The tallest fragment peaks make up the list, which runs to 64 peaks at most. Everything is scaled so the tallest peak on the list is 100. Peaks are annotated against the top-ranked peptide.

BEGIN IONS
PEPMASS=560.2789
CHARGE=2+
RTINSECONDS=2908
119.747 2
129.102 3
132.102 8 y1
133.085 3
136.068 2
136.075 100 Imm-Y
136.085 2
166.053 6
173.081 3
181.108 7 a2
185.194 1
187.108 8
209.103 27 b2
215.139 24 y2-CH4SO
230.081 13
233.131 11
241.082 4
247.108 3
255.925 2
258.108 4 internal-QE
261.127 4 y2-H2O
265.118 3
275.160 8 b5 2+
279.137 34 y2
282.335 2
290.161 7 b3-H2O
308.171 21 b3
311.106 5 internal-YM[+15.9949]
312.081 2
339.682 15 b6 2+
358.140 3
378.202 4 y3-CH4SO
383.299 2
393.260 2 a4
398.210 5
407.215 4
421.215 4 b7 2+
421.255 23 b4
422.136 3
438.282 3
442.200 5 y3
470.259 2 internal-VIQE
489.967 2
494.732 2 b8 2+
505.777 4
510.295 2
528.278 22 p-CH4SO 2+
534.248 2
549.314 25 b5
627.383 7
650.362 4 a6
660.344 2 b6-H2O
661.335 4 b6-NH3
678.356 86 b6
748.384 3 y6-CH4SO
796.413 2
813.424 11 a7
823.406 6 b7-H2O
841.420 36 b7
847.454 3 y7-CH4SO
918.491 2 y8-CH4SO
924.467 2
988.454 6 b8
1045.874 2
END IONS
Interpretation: HAVIQEYM[+15.9949]L, firm, 99%
Modified residues: oxidation on M8
Formula: C50H78N12O15S
Calculated monoisotopic mass: 1118.5430 Da
Mass error: +0.2 ppm
Intensity explained: 82%
Backbone bonds with an ion: 7 of 8
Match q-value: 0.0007
Protein match: Translocating chain-associated membrane protein 1 (TRAM1, Q15629)
Species: Homo sapiens
Residues whose order the peaks leave open: H1-A2

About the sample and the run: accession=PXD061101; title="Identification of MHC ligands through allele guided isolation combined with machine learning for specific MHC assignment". Source species: Homo sapiens. Recorded for this sample: strain: LP-1; material: cell line MHC class I immunopeptides; extract: 50% acetonitrile C18 elution. Protease digestion: not performed. Mass spectrometer Q Exactive, fragmentation HCD.